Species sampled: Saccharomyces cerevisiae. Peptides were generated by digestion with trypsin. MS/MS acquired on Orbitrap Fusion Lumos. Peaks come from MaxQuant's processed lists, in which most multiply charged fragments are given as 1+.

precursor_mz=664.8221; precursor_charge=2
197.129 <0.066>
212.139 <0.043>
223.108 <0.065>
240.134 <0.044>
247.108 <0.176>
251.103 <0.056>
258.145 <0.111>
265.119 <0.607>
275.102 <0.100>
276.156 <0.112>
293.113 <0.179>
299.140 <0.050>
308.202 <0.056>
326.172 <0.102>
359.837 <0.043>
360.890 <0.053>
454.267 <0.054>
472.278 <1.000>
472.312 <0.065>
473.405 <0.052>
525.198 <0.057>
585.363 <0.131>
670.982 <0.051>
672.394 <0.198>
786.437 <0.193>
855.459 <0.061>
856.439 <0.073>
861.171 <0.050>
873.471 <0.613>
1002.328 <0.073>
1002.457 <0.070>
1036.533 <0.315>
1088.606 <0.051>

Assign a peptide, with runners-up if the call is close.
EYYSNSLPVEK
Estimated probability: 99%

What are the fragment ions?
472.278 (y4+), 873.471 (y8+), 265.119 (a2+), 1036.533 (y9+), 672.394 (y6+), 786.437 (y7+), 293.113 (b2+), 585.363 (y5+), 276.156 (y2+), 258.145 (y2-H2O+), 326.172 (int. PVE), 275.102 (b2-H2O+), 856.439 (y8-NH3+), 197.129 (int. PV), 223.108 (int. YS-CO), 855.459 (y8-H2O+), 525.198 (b4-H2O+), 251.103 (int. YS), 454.267 (y4-H2O+)

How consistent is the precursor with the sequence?
A theoretical m/z of 664.8221 puts the error at 0.0 ppm.

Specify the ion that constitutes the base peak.
m/z 472.278 = y4+; the last 4 residues (PVEK), charge 1+.